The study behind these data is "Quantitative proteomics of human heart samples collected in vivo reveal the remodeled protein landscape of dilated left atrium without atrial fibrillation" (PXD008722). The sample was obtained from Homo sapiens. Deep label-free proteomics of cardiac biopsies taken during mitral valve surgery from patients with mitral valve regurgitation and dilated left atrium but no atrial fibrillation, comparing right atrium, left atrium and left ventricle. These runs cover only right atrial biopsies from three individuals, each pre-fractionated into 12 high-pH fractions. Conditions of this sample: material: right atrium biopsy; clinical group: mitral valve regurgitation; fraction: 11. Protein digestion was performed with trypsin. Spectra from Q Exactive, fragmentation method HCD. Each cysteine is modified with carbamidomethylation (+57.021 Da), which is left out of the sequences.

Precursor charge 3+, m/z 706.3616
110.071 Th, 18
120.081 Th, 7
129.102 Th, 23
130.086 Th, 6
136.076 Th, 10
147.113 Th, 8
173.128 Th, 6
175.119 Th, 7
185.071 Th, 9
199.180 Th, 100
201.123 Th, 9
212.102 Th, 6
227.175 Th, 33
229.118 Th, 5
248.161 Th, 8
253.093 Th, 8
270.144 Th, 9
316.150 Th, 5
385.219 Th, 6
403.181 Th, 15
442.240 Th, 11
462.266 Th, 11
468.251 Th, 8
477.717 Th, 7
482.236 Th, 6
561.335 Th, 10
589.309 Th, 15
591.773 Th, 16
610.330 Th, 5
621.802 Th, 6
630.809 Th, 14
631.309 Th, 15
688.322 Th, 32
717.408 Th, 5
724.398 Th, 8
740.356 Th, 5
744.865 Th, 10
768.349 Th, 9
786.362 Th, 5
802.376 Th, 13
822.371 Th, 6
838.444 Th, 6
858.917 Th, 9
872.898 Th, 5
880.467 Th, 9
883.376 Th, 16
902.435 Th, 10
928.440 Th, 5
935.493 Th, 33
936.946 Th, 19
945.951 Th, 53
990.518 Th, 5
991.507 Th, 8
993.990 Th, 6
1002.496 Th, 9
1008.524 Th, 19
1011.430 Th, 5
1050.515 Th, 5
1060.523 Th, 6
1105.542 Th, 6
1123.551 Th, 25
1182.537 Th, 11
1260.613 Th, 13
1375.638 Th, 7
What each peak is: y1 at 147.113, y2 at 248.161, y3 at 385.219, y4 at 442.240, y5 at 589.309, y6 at 717.408, y7 at 880.467, y8 at 1008.524, y9 at 1123.551, y10 at 1260.613, y10++ at 630.809, y11 at 1375.638, y11++ at 688.322, y12++ at 744.865, y13++ at 802.376, y14++ at 858.917, y15++ at 902.435, y16++ at 945.951, y17++ at 1002.496, b2 at 227.175, y1-H2O at 129.102, y1-NH3 at 130.086, y8-H2O at 990.518, y8-NH3 at 991.507, y9-H2O at 1105.542, y10-H2O++ at 621.802, y16-H2O++ at 936.946, a2 at 199.180, LS-CO internal at 173.128, LS internal at 201.123, LD internal at 229.118, DH internal at 253.093, SLD internal at 316.150, SSLD internal at 403.181, Imm-H at 110.071, Imm-F at 120.081, Imm-Y at 136.076, y10++ 13C at 631.309
Candidates, best first:
1. LLSSLDIDHN(+0.98)QYKFGHTK (firm)
Monoisotopic mass: 2116.0589 Da | Matched intensity: 72% | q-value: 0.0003